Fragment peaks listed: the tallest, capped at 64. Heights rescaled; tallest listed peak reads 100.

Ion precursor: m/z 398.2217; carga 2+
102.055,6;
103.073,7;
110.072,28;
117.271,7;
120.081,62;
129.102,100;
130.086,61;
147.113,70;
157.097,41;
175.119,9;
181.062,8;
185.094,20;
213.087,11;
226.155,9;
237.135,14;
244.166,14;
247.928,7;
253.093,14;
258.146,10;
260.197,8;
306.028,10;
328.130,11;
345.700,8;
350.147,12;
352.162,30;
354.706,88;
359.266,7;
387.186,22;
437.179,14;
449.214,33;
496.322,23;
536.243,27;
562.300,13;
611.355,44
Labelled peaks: 110.072 imm H, 129.102 y1-H2O, 130.086 y1-NH3, 147.113 y1, 157.097 a2, 185.094 b2, 213.087 int PD, 237.135 int HV, 253.093 int DH, 260.197 y2, 345.700 y6-H2O 2+, 350.147 int PDH, 352.162 int DHV, 354.706 y6 2+, 359.266 y3, 437.179 b4, 449.214 int PDHV, 496.322 y4, 536.243 b5, 562.300 int PDHVL, 611.355 y5
Sequences that fit:
1. SPDHVLK (0.99)
Modifications: none | Chemical formula: C35H58N10O11 | Calculated monoisotopic mass: 794.4287 Da | Intensity explained: 79% | Bond coverage: 6 of 6 | Source protein: Microtubule-actin cross-linking factor 1, isoforms 1/2/3/4/5 (MACF1, Q9UPN3) | Protein positions: 862-868 | Protein's organism: Homo sapiens

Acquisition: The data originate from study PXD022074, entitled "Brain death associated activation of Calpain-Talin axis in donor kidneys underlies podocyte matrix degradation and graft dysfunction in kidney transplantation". Source organism: Homo sapiens. Recorded for this sample: run type: fraction series; material: kidney cortex biopsy, pooled; fraction: gel slice 03. Protein cleavage by trypsin. Analysis was carried out on Q Exactive HF.